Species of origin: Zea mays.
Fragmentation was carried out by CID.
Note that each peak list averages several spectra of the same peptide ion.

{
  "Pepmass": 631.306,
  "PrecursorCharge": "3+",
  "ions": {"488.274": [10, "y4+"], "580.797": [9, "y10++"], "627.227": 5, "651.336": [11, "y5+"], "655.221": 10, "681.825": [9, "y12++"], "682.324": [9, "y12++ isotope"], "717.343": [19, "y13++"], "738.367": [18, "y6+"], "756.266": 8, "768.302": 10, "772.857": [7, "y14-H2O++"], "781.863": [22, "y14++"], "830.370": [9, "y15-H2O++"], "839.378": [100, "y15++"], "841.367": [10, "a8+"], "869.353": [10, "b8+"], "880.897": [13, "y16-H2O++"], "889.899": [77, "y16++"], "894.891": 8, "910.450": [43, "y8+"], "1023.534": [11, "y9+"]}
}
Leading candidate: LTDEASDHIATSYAELR, probability 99%
Mods: none
Molecular formula: C80H126N22O31
Calculated monoisotopic mass: 1890.8959 Da
Share of listed intensity explained: 91%
Residues the ladder does not order: S6-D7, A10-T11, A14-R17